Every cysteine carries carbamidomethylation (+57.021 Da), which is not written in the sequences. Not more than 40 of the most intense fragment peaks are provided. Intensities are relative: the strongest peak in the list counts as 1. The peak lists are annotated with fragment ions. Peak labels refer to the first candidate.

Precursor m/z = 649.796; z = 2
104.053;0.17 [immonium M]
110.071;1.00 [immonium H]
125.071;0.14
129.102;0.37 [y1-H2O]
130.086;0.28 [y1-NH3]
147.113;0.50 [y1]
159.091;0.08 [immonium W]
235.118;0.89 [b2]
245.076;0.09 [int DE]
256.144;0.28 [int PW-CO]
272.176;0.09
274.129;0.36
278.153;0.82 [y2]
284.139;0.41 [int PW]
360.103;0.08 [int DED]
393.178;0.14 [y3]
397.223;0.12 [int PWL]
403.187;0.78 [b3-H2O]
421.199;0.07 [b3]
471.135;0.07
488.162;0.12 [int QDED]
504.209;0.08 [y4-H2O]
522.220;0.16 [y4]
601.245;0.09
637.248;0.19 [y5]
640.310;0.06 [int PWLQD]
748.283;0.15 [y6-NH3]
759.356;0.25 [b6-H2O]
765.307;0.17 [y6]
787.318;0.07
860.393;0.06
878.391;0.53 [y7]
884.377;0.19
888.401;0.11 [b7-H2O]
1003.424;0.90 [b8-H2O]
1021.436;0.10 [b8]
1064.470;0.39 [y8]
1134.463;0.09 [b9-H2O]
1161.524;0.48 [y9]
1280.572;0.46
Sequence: HPWLQDEDMK
Certainty: 99%
Modified residues: none
Calculated mass: 1297.5761 Da
Share of listed intensity explained: 87%
Precursor neutral mass: 1297.577 Da
Residues the ladder does not order: none

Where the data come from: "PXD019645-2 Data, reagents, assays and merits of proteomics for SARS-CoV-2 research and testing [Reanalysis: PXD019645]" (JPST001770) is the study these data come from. Peptides were produced with trypsin as the protease. Acquisition instrument: Orbitrap Fusion Lumos.